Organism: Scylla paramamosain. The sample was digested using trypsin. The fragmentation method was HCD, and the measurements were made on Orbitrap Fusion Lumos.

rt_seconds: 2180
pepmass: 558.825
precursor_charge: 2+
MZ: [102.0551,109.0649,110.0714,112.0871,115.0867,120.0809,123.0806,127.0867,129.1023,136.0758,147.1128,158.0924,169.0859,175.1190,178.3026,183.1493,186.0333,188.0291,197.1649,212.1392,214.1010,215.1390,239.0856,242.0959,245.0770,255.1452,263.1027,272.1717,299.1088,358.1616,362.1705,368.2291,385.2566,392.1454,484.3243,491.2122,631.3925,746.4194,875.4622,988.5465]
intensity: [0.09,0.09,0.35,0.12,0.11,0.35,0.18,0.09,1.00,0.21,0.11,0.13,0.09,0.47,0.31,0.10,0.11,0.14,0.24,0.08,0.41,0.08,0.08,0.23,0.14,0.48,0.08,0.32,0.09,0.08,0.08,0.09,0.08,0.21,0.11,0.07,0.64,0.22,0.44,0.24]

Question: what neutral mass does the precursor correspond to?
1115.635 Da, which is the difference m/z − 1.00728 multiplied by 2.

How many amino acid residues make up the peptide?
The peptide has 9 residues.

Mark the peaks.
* 175.1190 = y1 +R
* 272.1717 = y2 +P
* 385.2566 = y3 +L
* 484.3243 = y4 +V
* 631.3925 = y5 +F
* 746.4194 = y6 +D
* 875.4622 = y7 +E
* 988.5465 = y8 +I
* 158.0924 = y1-17
* 255.1452 = y2-17
* 368.2291 = y3-17
* 245.0770 = ED internal
* 263.1027 = DF internal
* 358.1616 = IED internal
* 362.1705 = DFV internal
* 392.1454 = EDF internal
* 491.2122 = EDFV internal
* 102.0551 = immonium E
* 112.0871 = immonium R-17
* 120.0809 = immonium F

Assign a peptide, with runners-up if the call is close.
1. KIEDFVLPR, 99%

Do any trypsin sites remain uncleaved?
The count is 1, after K1.

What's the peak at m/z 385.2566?
The peak at m/z 385.2566 belongs to y3, i.e. the last 3 residues (LPR), charge 1+.